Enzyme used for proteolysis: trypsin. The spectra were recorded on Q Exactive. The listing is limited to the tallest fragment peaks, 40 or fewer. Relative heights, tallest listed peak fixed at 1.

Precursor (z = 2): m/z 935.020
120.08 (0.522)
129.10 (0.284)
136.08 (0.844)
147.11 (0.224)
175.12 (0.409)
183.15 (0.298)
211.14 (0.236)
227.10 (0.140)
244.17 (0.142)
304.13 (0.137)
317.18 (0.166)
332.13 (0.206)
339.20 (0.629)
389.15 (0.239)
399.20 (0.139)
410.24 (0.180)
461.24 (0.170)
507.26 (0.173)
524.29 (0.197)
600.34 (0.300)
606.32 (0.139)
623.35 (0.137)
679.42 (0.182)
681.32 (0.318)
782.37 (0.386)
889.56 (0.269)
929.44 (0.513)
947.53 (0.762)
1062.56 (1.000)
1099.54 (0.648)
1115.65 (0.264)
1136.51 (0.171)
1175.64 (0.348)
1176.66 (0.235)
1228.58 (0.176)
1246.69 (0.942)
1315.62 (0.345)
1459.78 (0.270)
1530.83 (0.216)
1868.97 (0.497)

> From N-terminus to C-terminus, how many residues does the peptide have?
18 residues in total.

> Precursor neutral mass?
From (m/z − 1.00728) × 2 we get 1868.025 Da.

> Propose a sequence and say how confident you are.
1. PLQANVAIDSLFPAASVR | confident

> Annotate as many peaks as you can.
  175.12 y1
  183.15 a2
  211.14 b2
  339.20 b3
  410.24 b4
  507.26 b5-NH3
  524.29 b5
  600.34 y6
  606.32 b6-NH3
  623.35 b6
  947.53 y9
  1062.56 y10
  1175.64 y11
  1246.69 y12
  1459.78 y14
  1530.83 y15

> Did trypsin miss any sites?
None present.

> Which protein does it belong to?
IPTL-CTERM protein sorting domain-containing protein (MELA_00855, A0A564ZIL9), residues 90 to 107.